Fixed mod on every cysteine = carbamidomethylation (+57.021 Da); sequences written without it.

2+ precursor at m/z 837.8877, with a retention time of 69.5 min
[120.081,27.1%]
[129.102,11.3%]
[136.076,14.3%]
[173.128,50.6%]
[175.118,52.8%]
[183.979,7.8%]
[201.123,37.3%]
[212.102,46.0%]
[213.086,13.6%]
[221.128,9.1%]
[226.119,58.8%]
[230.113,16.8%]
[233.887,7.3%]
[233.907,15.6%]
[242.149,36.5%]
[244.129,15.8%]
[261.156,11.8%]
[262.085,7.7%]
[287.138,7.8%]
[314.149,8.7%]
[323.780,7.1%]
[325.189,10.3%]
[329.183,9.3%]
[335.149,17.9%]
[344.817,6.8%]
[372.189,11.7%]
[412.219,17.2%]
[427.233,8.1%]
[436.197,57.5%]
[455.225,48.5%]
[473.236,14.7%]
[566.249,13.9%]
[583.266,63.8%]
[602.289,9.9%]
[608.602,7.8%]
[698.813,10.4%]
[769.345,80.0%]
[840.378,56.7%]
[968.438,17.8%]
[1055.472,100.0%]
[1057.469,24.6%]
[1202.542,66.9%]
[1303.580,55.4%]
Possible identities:
#1 (+43.01)-SLQTFSQAWFTCR - confident
Mods: carbamylation on the N-terminus
Elemental formula: C74H107N21O22S
Source protein: Bone marrow proteoglycan (PRG2, P13727)
Protein positions: 114-126
Species: Homo sapiens
Measured neutral mass: 1673.761 Da
Annotated peaks: Imm-F at 120.081; y1 at 175.118; int(QT-H2O) at 212.102; b2-H2O at 226.119; int(QT) at 230.113; int(LQ) at 242.149; b2 at 244.129; int(TC) at 262.085; y2 at 335.149; b3 at 372.189; y3 at 436.197; b4-H2O at 455.225; b4 at 473.236; y4 at 583.266; b5-H2O at 602.289; y5 at 769.345; y6 at 840.378; y7 at 968.438; y8 at 1055.472; y9 at 1202.542; y10 at 1303.580

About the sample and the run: The sample was obtained from Homo sapiens. Digestion: trypsin. The fragments were produced by HCD.